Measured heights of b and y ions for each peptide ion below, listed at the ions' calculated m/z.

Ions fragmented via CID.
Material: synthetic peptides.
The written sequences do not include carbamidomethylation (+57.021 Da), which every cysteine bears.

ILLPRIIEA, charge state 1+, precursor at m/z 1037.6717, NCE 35
332.182 / 3 [y3];
340.259 / 18 [b3];
437.312 / 4 [b4];
445.266 / 9 [y4];
593.413 / 279 [b5];
601.367 / 12 [y5];
698.420 / 304 [y6];
706.497 / 83 [b6];
811.504 / 66 [y7];
819.581 / 116 [b7];
924.588 / 28 [y8];
948.624 / 999 [b8]

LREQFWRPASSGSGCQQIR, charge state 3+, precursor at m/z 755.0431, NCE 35
264.150 / 9 [b4^2];
270.192 / 50 [b2];
288.203 / 75 [y2];
352.679 / 49 [y5^2];
381.190 / 37 [y6^2];
399.235 / 90 [b3];
416.262 / 53 [y3];
424.706 / 38 [y7^2];
430.724 / 33 [b6^2];
453.217 / 34 [y8^2];
496.733 / 48 [y9^2];
508.775 / 654 [b7^2];
527.294 / 98 [b4];
540.249 / 31 [y10^2];
544.320 / 113 [y4];
557.301 / 83 [b8^2];
575.767 / 57 [y11^2];
592.820 / 68 [b9^2];
624.294 / 196 [y12^2];
636.336 / 87 [b10^2];
674.362 / 166 [b5];
679.852 / 205 [b11^2];
702.344 / 282 [y13^2];
704.351 / 86 [y5];
761.372 / 94 [y6];
780.389 / 215 [b14^2];
795.384 / 214 [y14^2];
848.404 / 108 [y7];
860.405 / 315 [b15^2];
860.441 / 315 [b6];
868.918 / 293 [y15^2];
905.426 / 333 [y8];
924.434 / 309 [b16^2];
932.947 / 474 [y16^2];
992.458 / 320 [y9];
997.469 / 999 [y17^2];
1016.542 / 63 [b7];
1075.519 / 31 [y18^2];
1079.490 / 178 [y10];
1113.595 / 12 [b8];
1150.527 / 91 [y11];
1184.632 / 2 [b9];
1247.580 / 486 [y12];
1271.664 / 11 [b10];
1415.718 / 6 [b12];
1559.771 / 3 [b14]

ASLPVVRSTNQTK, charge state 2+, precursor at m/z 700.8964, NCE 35
248.160 / 45 [y2];
272.160 / 1 [b3];
362.229 / 2 [b7^2];
369.213 / 10 [b4];
376.219 / 13 [y3];
405.745 / 6 [b8^2];
417.725 / 1 [y7^2];
456.269 / 14 [b9^2];
467.259 / 10 [y8^2];
468.282 / 16 [b5];
490.262 / 33 [y4];
513.291 / 11 [b10^2];
516.793 / 14 [y9^2];
565.320 / 999 [y10^2];
567.350 / 13 [b6];
591.310 / 28 [y5];
621.862 / 235 [y11^2];
627.844 / 46 [b12^2];
665.378 / 75 [y12^2];
678.342 / 139 [y6];
723.451 / 66 [b7];
810.483 / 16 [b8];
834.443 / 99 [y7];
911.531 / 61 [b9];
933.511 / 79 [y8];
1025.574 / 135 [b10];
1032.580 / 51 [y9];
1129.632 / 415 [y10];
1153.632 / 146 [b11];
1242.716 / 12 [y11];
1254.680 / 108 [b12];
1329.749 / 1 [y12]

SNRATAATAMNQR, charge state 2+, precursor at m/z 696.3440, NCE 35
202.082 / 14 [b2];
301.156 / 15 [b6^2];
303.178 / 35 [y2];
358.183 / 221 [b3];
360.677 / 45 [y6^2];
387.199 / 33 [b8^2];
396.195 / 58 [y7^2];
417.220 / 110 [y3];
422.717 / 65 [b9^2];
429.220 / 83 [b4];
431.714 / 38 [y8^2];
482.237 / 82 [y9^2];
488.237 / 54 [b10^2];
530.268 / 165 [b5];
545.259 / 119 [b11^2];
548.261 / 412 [y4];
595.807 / 271 [y11^2];
601.305 / 383 [b6];
619.298 / 429 [y5];
672.342 / 510 [b7];
720.346 / 376 [y6];
773.390 / 250 [b8];
791.383 / 999 [y7];
844.427 / 397 [b9];
862.420 / 400 [y8];
963.468 / 533 [y9];
975.468 / 327 [b10];
1034.505 / 903 [y10];
1089.511 / 311 [b11];
1190.606 / 82 [y11];
1217.569 / 374 [b12]

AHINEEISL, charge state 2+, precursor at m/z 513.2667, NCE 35
209.103 / 7 [b2];
219.134 / 557 [y2];
322.187 / 14 [b3];
332.218 / 59 [y3];
404.203 / 76 [b7^2];
436.230 / 12 [b4];
447.719 / 999 [b8^2];
461.261 / 47 [y4];
477.748 / 8 [y8^2];
565.273 / 59 [b5];
590.303 / 10 [y5];
694.315 / 149 [b6];
704.346 / 11 [y6];
807.400 / 945 [b7];
817.430 / 8 [y7];
894.432 / 484 [b8]